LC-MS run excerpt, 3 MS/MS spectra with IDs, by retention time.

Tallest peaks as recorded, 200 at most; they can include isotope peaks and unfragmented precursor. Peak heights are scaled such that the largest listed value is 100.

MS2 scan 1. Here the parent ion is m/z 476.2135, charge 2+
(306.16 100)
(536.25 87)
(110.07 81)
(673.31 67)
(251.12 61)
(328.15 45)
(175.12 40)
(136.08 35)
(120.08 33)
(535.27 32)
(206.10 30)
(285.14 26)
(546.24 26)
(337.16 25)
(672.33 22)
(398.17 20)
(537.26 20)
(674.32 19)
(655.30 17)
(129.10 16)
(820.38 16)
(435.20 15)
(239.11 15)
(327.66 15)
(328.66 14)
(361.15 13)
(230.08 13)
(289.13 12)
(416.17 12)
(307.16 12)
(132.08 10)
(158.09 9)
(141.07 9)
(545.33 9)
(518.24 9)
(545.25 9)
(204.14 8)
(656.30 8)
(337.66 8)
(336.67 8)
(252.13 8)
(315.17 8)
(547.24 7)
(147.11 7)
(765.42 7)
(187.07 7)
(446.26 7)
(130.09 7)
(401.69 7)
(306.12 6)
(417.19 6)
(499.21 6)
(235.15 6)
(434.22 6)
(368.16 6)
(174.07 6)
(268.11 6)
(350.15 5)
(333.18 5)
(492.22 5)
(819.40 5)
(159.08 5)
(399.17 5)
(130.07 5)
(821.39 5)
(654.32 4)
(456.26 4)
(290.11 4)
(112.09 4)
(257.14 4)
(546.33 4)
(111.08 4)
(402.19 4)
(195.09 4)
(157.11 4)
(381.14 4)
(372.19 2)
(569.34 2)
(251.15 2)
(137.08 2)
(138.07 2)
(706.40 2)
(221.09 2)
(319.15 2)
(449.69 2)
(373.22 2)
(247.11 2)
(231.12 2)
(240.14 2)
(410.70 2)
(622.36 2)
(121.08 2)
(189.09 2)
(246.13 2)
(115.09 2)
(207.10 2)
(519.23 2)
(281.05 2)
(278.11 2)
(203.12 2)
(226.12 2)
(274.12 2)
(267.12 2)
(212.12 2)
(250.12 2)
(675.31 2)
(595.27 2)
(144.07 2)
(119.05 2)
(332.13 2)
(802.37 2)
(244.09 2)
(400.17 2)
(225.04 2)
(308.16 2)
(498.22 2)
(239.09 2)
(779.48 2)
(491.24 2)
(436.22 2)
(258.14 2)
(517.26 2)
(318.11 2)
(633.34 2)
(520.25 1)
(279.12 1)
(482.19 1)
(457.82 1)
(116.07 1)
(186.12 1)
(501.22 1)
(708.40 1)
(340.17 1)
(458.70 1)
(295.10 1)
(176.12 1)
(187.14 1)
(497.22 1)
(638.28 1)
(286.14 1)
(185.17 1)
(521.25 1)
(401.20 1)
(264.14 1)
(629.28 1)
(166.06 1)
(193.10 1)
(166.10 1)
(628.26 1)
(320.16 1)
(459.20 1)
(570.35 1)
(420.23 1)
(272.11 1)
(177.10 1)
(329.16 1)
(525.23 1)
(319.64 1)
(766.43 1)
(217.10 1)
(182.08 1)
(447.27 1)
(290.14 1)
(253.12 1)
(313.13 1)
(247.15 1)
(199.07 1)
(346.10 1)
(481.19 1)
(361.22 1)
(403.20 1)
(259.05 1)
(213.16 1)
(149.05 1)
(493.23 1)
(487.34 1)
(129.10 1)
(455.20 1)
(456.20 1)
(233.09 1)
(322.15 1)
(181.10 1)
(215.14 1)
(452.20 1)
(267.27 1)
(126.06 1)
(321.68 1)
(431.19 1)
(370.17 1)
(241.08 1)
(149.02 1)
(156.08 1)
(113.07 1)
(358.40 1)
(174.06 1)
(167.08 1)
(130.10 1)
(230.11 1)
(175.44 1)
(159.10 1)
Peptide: MFHTQ(deam)MR
Probability correct: 0.99
Explained peaks:
imm H: 110.07
imm H iso1: 111.08
imm R-NH3: 112.09
imm F: 120.08
imm F iso1: 121.08
y1-H2O: 157.11
y1-NH3: 158.09
y1-NH3 iso1: 159.10
y1: 175.12
y1 iso1: 176.12
HT internal: 239.11
a2: 251.12
a2 iso1: 252.13
FH-CO internal: 257.14
FH-CO internal iso1: 258.14
FH internal: 285.14
FH internal iso1: 286.14
y2-NH3: 289.13
y2: 306.16
y2 iso1: 307.16
y5-H2O 2+: 328.15
y5-H2O 2+ iso1: 328.66
y5-H2O 2+ iso2: 329.16
y5 2+: 337.16
y5 2+ iso1: 337.66
b3-H2O: 398.17
b3-H2O iso1: 399.17
y6-H2O 2+: 401.69
y6-H2O 2+ iso1: 402.19
y6 2+: 410.70
b3: 416.17
y3: 435.20
y4-H2O: 518.24
y4-NH3: 519.23
y4: 536.25
y4 iso1: 537.26
b5-H2O: 628.26
y5-H2O: 655.30
y5-H2O iso1: 656.30
y5: 673.31
y5 iso1: 674.32
y5 iso2: 675.31
y6-H2O: 802.37
y6: 820.38
y6 iso1: 821.39

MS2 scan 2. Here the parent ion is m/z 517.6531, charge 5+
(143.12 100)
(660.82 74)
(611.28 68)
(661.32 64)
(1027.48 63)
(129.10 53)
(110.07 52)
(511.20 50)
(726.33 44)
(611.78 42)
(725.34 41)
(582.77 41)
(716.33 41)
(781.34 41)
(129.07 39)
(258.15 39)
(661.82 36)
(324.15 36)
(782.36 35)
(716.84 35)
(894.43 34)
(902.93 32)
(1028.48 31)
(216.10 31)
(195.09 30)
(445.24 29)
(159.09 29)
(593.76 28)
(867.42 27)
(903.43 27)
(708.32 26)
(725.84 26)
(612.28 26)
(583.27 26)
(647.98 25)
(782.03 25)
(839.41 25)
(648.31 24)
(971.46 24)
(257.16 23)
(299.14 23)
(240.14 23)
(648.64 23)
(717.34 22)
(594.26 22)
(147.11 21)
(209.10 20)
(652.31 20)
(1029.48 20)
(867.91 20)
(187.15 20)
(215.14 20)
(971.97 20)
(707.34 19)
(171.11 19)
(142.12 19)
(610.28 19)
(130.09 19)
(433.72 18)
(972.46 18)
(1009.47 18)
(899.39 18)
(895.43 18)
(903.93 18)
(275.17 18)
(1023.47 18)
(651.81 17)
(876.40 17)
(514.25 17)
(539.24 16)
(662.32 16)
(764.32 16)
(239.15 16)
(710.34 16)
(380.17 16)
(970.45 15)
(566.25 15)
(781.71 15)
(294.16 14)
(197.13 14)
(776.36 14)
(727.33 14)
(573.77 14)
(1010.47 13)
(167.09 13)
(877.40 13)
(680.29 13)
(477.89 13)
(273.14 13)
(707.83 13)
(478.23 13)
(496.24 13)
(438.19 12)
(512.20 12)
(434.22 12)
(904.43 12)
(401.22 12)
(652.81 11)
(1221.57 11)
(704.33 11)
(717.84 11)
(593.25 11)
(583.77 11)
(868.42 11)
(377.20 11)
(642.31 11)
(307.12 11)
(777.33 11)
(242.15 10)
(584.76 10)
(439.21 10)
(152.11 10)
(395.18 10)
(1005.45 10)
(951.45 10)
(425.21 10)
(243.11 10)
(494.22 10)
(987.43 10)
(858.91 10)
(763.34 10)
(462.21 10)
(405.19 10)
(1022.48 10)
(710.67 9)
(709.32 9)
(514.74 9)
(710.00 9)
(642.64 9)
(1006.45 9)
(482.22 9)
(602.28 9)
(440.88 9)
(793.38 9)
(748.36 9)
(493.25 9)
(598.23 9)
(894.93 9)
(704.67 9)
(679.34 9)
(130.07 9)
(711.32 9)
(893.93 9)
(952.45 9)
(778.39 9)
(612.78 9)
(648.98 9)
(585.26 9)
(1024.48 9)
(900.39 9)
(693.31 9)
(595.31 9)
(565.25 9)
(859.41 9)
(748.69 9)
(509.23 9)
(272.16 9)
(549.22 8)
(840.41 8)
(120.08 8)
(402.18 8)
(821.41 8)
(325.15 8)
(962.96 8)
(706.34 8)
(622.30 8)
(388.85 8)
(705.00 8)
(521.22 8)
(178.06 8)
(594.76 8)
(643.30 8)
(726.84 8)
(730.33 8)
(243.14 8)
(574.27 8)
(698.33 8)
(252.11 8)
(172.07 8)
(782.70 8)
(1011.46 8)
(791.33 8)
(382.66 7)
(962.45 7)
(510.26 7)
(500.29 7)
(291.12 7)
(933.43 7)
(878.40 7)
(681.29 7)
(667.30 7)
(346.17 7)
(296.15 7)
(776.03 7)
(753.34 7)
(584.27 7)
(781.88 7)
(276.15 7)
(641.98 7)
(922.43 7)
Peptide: AGLTNWHAGN(deam)IEVGHGMIC(cam)KAYAI
Probability correct: 0.90
Explained peaks:
imm H: 110.07
b2: 129.07
imm W: 159.09
b3: 242.15
GLT internal: 272.16
VGH internal: 294.16
WHA internal: 395.18
HGMI internal: 439.21
parent-NH3 5+: 514.25
TNWH internal: 539.24
y10-NH3 2+: 573.77
y10-NH3 2+ iso1: 574.27
y11-NH3 2+: 602.28
y18 3+: 647.98
y18 3+ iso1: 648.31
y18 3+ iso2: 648.64
y18 3+ iso3: 648.98
y12-NH3 2+: 651.81
y6-NH3: 708.32
y19 3+: 710.00
y19 3+ iso1: 710.34
y19 3+ iso2: 710.67
y13-NH3 2+: 716.33
y13-NH3 2+ iso1: 716.84
y13-NH3 2+ iso2: 717.34
y13-NH3 2+ iso3: 717.84
b7-NH3: 763.34
y21 3+: 781.71
y7-NH3: 821.41
y16-NH3 2+: 858.91
y16-NH3 2+ iso1: 859.41
y16 2+: 867.42
y16 2+ iso1: 867.91
y16 2+ iso2: 868.42
y17-H2O 2+: 893.93
y17-NH3 2+: 894.43
y17-NH3 2+ iso1: 894.93
y17-NH3 2+ iso2: 895.43
y17 2+: 902.93
y17 2+ iso1: 903.43
y17 2+ iso2: 903.93
y17 2+ iso3: 904.43
y18-H2O 2+: 962.45
y18-H2O 2+ iso1: 962.96
y18 2+: 971.46
y18 2+ iso1: 971.97
y18 2+ iso2: 972.46
b10-H2O: 1005.45
b10-H2O iso1: 1006.45
y9-NH3: 1009.47
b10: 1023.47
b10 iso1: 1024.48

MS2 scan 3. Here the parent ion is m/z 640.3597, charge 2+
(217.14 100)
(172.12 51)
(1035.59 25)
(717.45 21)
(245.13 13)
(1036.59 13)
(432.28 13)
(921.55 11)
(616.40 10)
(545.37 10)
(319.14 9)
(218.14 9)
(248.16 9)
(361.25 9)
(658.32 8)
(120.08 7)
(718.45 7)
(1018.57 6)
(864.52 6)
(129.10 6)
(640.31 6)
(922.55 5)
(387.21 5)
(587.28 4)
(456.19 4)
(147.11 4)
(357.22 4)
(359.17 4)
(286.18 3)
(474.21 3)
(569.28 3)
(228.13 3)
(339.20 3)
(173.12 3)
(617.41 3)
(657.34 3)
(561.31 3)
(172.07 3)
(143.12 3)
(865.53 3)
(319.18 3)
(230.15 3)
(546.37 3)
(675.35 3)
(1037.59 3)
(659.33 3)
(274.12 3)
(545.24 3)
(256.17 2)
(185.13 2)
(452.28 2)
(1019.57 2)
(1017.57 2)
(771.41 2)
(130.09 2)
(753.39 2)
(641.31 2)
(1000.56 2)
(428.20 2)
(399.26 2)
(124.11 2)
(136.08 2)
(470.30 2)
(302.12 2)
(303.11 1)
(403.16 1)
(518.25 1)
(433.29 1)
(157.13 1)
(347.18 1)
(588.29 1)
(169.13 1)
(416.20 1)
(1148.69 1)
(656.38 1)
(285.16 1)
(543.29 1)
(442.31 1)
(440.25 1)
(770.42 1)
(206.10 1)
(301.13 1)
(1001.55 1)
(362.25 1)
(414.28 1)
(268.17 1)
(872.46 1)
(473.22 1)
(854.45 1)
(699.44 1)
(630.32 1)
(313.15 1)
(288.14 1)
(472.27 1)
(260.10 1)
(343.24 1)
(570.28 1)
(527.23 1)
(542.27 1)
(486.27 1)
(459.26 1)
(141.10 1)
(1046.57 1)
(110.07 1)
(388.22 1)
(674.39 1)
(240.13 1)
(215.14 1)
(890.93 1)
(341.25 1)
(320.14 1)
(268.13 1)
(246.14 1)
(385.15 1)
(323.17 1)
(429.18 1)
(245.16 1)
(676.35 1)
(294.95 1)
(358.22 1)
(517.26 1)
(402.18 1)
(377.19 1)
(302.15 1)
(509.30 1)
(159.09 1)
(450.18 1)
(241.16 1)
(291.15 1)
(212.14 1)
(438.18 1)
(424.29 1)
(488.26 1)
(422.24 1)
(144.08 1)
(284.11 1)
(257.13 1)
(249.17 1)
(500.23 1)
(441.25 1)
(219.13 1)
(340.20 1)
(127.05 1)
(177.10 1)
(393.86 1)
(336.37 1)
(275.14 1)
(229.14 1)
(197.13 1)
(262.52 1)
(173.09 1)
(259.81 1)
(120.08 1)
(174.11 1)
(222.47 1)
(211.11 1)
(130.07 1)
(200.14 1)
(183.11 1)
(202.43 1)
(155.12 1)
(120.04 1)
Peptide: MINGFTALALTK
Probability correct: 0.99
Explained peaks:
imm F: 120.08
y1-H2O: 129.10
y1-NH3: 130.09
NG-CO internal: 144.08
y1: 147.11
AL-CO internal: 157.13
NG internal: 172.07
TA internal: 173.09
AL internal: 185.13
LT-H2O internal: 197.13
IN-CO internal: 200.14
LT internal: 215.14
a2: 217.14
a2 iso1: 218.14
IN internal: 228.13
IN internal iso1: 229.14
y2-H2O: 230.15
b2: 245.13
b2 iso1: 246.14
y2: 248.16
y2 iso1: 249.17
ALA internal: 256.17
TAL-H2O internal: 268.17
ING internal: 285.16
TAL internal: 286.18
NGF internal: 319.14
NGF internal iso1: 320.14
y3-H2O: 343.24
TALA internal: 357.22
TALA internal iso1: 358.22
b3: 359.17
y3: 361.25
y3 iso1: 362.25
GFTA internal: 377.19
LALT internal: 399.26
y4-H2O: 414.28
b4: 416.20
y4: 432.28
y4 iso1: 433.29
y5: 545.37
y5 iso1: 546.37
y6: 616.40
y6 iso1: 617.41
y7-H2O: 699.44
y7: 717.45
y7 iso1: 718.45
y8: 864.52
y8 iso1: 865.53
y9: 921.55
y9 iso1: 922.55
y10-H2O: 1017.57
y10-NH3: 1018.57
y10-NH3 iso1: 1019.57
y10: 1035.59
y10 iso1: 1036.59
y10 iso2: 1037.59

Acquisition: Origin (species): Homo sapiens. Fragmentation was carried out by HCD.